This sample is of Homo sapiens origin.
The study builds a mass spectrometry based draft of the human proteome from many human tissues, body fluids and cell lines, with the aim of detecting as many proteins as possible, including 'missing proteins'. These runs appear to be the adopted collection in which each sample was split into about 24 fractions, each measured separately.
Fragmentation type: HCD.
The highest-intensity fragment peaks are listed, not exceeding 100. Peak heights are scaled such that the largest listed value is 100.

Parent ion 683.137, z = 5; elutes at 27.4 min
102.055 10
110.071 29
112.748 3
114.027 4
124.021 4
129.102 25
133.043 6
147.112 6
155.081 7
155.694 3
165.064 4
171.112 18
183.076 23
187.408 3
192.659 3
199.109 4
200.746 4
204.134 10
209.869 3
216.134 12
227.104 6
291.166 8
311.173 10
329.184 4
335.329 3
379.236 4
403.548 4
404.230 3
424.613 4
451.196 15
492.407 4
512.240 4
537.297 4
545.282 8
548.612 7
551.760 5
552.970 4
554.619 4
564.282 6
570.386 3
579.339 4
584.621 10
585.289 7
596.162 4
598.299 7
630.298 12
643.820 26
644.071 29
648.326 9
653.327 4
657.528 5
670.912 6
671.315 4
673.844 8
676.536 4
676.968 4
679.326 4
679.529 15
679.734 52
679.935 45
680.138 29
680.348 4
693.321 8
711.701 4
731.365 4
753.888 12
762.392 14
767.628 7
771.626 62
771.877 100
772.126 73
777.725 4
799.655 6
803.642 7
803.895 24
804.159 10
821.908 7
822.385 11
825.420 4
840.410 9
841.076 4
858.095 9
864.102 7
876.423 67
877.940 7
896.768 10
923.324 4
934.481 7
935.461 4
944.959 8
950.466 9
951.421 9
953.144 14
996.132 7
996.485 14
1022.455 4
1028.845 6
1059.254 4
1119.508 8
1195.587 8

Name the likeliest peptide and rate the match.
[Acetyl]-ASKPEGIDSRPETLHPGRPQPPAEEELC[Carbamidomethyl]SGK (confidence 99%)

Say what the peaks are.
mz,ion
102.055,immonium E
110.071,immonium H
129.102,y1-H2O
133.043,immonium C(cam)
147.112,y1
183.076,b2-H2O
204.134,y2
291.166,y3
311.173,b3-H2O
329.184,b3
451.196,y4
512.240,internal PEGID
564.282,y5
584.621,y16+++
630.298,y17+++
679.529,p-H2O^5
679.734,p-NH3^5
679.935,p-NH3^5 isotope
680.138,p-NH3^5 2nd isotope
693.321,y6
753.888,b14-NH3++
762.392,b14++
821.908,b15-H2O++
822.385,b8-H2O
840.410,b8
858.095,y23+++
864.102,b24+++
876.423,y16++
944.959,y17++
951.421,y8
953.144,y26+++
996.132,y27+++
1022.455,y9
1119.508,y10